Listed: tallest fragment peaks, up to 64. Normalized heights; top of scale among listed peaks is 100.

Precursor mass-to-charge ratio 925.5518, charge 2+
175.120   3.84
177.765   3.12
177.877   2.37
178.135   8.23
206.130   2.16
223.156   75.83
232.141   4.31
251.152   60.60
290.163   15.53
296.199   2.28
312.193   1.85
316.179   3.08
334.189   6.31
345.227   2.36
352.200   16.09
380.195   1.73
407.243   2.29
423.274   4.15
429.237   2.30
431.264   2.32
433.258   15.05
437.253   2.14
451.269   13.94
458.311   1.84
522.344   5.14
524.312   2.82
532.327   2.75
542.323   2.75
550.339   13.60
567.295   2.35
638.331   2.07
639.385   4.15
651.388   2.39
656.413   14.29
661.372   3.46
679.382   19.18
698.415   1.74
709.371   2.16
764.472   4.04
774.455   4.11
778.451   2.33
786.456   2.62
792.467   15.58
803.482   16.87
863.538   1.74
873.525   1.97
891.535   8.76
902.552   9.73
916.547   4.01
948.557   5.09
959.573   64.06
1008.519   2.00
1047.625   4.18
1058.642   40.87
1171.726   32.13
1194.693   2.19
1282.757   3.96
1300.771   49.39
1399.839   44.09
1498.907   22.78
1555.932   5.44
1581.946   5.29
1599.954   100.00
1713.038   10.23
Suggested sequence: HITVVELVGVFPTLIGR, probability 99%
Precursor mass error: +3.5 ppm; Explained intensity: 92%; Bond coverage: 15 of 16; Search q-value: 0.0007; Organism: Homo sapiens; Neutral mass: 1849.089 Da; Residues the ladder does not order: P12-T13
Peak identities:
175.120   3.84 <y1+>
177.765   3.12 <?>
177.877   2.37 <?>
178.135   8.23 <?>
206.130   2.16 <?>
223.156   75.83 <a2+>
232.141   4.31 <y2+>
251.152   60.60 <b2+>
290.163   15.53 <?>
296.199   2.28 <?>
312.193   1.85 <internal PTL>
316.179   3.08 <?>
334.189   6.31 <b3-H2O+>
345.227   2.36 <y3+>
352.200   16.09 <b3+>
380.195   1.73 <?>
407.243   2.29 <?>
423.274   4.15 <a4+>
429.237   2.30 <internal TVVE>
431.264   2.32 <?>
433.258   15.05 <b4-H2O+>
437.253   2.14 <?>
451.269   13.94 <b4+>
458.311   1.84 <y4+>
522.344   5.14 <a5+>
524.312   2.82 <b10++>
532.327   2.75 <b5-H2O+>
542.323   2.75 <?>
550.339   13.60 <b5+>
567.295   2.35 <?>
638.331   2.07 <?>
639.385   4.15 <y6-NH3+>
651.388   2.39 <a6+>
656.413   14.29 <y6+>
661.372   3.46 <b6-H2O+>
679.382   19.18 <b6+>
698.415   1.74 <?>
709.371   2.16 <?>
764.472   4.04 <a7+>
774.455   4.11 <b7-H2O+>
778.451   2.33 <?>
786.456   2.62 <y7-NH3+>
792.467   15.58 <b7+>
803.482   16.87 <y7+>
863.538   1.74 <a8+>
873.525   1.97 <b8-H2O+>
891.535   8.76 <b8+>
902.552   9.73 <y8+>
916.547   4.01 <precursor-H2O++>
948.557   5.09 <b9+>
959.573   64.06 <y9+>
1008.519   2.00 <?>
1047.625   4.18 <b10+>
1058.642   40.87 <y10+>
1171.726   32.13 <y11+>
1194.693   2.19 <b11+>
1282.757   3.96 <y12-H2O+>
1300.771   49.39 <y12+>
1399.839   44.09 <y13+>
1498.907   22.78 <y14+>
1555.932   5.44 <?>
1581.946   5.29 <y15-H2O+>
1599.954   100.00 <y15+>
1713.038   10.23 <y16+>

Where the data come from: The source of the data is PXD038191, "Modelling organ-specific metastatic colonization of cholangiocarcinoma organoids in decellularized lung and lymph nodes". Sample origin: Homo sapiens. Recorded for this sample: material: decellularized lung tissue. Proteins were cut into peptides with trypsin. Instrument: Orbitrap Fusion Lumos; fragmentation: HCD.